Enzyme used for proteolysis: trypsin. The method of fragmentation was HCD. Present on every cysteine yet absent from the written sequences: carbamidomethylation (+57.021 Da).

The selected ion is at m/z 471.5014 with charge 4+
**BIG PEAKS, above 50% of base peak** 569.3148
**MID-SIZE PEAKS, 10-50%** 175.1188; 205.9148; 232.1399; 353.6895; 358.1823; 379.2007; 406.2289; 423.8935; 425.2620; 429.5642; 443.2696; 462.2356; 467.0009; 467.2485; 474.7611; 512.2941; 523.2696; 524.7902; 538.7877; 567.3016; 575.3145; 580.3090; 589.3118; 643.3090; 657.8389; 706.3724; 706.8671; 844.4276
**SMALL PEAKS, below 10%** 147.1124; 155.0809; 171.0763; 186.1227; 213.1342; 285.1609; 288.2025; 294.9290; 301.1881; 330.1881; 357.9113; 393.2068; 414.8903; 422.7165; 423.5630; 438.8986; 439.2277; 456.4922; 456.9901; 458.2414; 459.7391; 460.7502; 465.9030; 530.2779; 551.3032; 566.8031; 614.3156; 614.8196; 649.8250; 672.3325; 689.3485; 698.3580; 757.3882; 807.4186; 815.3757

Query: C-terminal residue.
R, arginine.

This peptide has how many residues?
A total of 17 residues.

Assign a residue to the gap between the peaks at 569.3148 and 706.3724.
The interval measures 137.0576 and matches histidine (H), residue mass 137.0589.

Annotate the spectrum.
175.12 y1; 213.13 y3 2+; 285.16 y5 2+; 288.20 y2; 330.19 a4; 353.69 y6 2+; 358.18 b4; 393.21 b11 3+; 406.23 b8 2+; 425.26 y3; 438.90 b12 3+; 439.23 y11 3+; 467.00 precursor-H2O 4+; 467.25 precursor-NH3 4+; 474.76 b9 2+; 512.29 y4; 523.27 internal RHQT; 530.28 b10-NH3 2+; 538.79 b10 2+; 569.31 y5; 580.31 b11-H2O 2+; 589.31 b11 2+; 614.82 y10 2+; 649.83 y11-NH3 2+; 657.84 b12 2+; 689.35 y6-NH3; 698.36 y12-NH3 2+; 706.37 y6; 706.87 y12 2+; 807.42 y7

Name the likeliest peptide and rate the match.
RGGSLPSRHQTHGSHLR, 99%

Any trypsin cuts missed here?
Total missed: 2 (after R1 and R8).